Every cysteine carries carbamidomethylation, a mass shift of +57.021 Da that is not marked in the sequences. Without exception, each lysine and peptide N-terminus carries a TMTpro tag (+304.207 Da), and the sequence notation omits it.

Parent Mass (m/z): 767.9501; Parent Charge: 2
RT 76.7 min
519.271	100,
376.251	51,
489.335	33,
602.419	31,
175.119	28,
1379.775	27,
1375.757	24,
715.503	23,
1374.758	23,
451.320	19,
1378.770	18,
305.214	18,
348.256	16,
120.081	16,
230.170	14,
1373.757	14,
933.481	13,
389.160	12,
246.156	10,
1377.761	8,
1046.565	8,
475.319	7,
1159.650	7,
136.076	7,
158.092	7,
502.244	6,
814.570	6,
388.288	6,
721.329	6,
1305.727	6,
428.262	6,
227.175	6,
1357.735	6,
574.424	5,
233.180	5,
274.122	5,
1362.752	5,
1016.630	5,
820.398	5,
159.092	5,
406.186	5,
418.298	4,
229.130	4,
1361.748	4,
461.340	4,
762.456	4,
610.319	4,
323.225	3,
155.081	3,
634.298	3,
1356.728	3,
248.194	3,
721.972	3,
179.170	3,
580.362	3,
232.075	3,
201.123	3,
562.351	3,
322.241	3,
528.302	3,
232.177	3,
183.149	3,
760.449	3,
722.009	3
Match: ALILVSDLCAR
Est. probability: 0.99
Calculated monoisotopic mass: 1533.8873 Da
Precursor mass error: -1.1 ppm
Explained intensity: 60%
Stretches of unproven order: none
Fragment annotation:
y1-NH3+	158.092
y1+	175.119
LI internal	227.175
y2-NH3+	229.130
CA internal	232.075
y2+	246.156
LC internal	274.122
intact tag	305.214
a1+	348.256
b1+	376.251
y3-NH3+	389.160
y3+	406.186
a2+	461.340
b2+	489.335
y4-NH3+	502.244
y4+	519.271
a3+	574.424
b3+	602.419
y5+	634.298
b4+	715.503
y6+	721.329
b5+	814.570
y7+	820.398
y8+	933.481
b7+	1016.630
y9+	1046.565
y10+	1159.650

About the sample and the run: organism=Rattus norvegicus. Sample conditions: material: whole brain. Cleavage enzyme: trypsin. The instrument was Orbitrap Fusion, and the fragmentation method was HCD.